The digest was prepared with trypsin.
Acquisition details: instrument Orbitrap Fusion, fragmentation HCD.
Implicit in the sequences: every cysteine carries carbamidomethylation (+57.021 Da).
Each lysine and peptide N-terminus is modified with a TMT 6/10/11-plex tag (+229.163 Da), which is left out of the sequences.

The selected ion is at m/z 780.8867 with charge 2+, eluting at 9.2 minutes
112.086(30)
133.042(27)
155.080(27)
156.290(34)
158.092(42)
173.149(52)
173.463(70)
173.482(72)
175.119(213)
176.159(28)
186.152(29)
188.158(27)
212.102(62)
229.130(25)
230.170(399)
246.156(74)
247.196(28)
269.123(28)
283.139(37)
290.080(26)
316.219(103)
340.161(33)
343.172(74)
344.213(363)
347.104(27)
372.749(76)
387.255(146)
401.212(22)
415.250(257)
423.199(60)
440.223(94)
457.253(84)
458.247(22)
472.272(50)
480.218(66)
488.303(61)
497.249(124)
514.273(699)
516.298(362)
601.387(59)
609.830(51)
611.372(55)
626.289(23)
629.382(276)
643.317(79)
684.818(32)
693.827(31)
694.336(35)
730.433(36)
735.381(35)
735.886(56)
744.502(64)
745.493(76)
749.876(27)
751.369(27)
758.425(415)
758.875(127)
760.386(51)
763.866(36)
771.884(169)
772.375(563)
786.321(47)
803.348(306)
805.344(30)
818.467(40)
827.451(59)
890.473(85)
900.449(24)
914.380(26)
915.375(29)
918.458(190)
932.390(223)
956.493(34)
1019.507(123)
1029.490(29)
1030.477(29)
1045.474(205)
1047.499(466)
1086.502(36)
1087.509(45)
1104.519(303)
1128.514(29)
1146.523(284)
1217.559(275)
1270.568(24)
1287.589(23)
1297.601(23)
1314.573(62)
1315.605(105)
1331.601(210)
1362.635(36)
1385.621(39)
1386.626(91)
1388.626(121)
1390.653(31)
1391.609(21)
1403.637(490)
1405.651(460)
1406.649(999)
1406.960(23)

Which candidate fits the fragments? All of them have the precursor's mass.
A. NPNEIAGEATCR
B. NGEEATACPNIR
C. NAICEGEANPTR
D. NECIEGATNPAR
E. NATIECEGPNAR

(E)

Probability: 99%
Fragment annotation: 112.086 R-NH3 immonium, 133.042 C(cam) immonium, 155.080 internal-GP, 158.092 y1-NH3, 175.119 y1, 212.102 internal-PN, 229.130 y2-NH3, 230.170 tag ion, 246.156 y2, 269.123 internal-GPN, 283.139 internal-PNA, 290.080 internal-EC, 316.219 a1, 340.161 internal-GPNA, 343.172 y3-NH3, 344.213 b1, 347.104 internal-CEG, 387.255 a2, 415.250 b2, 440.223 y4-NH3, 457.253 y4, 488.303 a3, 497.249 y5-NH3, 514.273 y5, 516.298 b3, 601.387 a4, 611.372 b4-H2O, 626.289 y6-NH3, 629.382 b4, 643.317 y6, 730.433 a5, 758.425 b5, 771.884 prec-H2O++, 772.375 prec-NH3++, 786.321 y7-NH3, 803.348 y7, 900.449 b6-H2O, 914.380 y8-H2O, 918.458 b6, 932.390 y8, 1019.507 a7, 1029.490 b7-H2O, 1030.477 b7-NH3, 1045.474 y9, 1047.499 b7, 1086.502 b8-H2O, 1087.509 b8-H2O isotope, 1104.519 b8, 1128.514 y10-H2O, 1146.523 y10, 1217.559 y11, 1297.601 b10-H2O, 1315.605 b10